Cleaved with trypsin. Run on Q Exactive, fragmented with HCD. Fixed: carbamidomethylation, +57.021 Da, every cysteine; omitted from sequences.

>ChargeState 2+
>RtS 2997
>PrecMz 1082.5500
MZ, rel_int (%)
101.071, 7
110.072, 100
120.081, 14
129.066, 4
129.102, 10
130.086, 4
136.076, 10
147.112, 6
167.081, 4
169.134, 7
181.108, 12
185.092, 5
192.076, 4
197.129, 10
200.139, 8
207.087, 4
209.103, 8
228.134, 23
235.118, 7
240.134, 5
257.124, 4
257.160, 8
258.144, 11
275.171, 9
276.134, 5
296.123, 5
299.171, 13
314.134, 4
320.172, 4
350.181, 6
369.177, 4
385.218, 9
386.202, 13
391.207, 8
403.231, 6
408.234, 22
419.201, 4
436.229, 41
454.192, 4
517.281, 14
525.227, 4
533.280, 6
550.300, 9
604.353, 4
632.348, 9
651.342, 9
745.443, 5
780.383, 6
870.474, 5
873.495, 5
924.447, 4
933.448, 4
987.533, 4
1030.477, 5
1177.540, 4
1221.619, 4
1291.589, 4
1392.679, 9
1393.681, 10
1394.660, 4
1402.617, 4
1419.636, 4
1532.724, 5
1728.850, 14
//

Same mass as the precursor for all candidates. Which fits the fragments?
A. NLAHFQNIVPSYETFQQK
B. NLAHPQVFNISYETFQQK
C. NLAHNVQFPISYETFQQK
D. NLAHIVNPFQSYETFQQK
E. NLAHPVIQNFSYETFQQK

E = NLAHPVIQNFSYETFQQK.

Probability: 99%
Marked peaks: 147.11 -> y1, 275.17 -> y2, 403.23 -> y3, 550.30 -> y4, 651.34 -> y5, 780.38 -> y6, 1030.48 -> y8, 1177.54 -> y9, 1291.59 -> y10, 1419.64 -> y11, 1532.72 -> y12, 1728.85 -> y14, 933.45 -> y15++, 228.13 -> b2, 299.17 -> b3, 436.23 -> b4, 533.28 -> b5, 632.35 -> b6, 745.44 -> b7, 873.50 -> b8, 987.53 -> b9, 1221.62 -> b11, 129.10 -> y1-H2O, 130.09 -> y1-NH3, 257.16 -> y2-H2O, 258.14 -> y2-NH3, 385.22 -> y3-H2O, 386.20 -> y3-NH3, 1402.62 -> y11-NH3, 924.45 -> y15-H2O++, 419.20 -> b4-NH3, 200.14 -> a2, 408.23 -> a4, 604.35 -> a6, 169.13 -> int. PV-CO, 181.11 -> int. AH-CO, 197.13 -> int. PV, 209.10 -> int. AH, 235.12 -> int. HP, 257.12 -> int. QQ, 276.13 -> int. FQ, 101.07 -> immonium Q, 110.07 -> immonium H, 120.08 -> immonium F, 136.08 -> immonium Y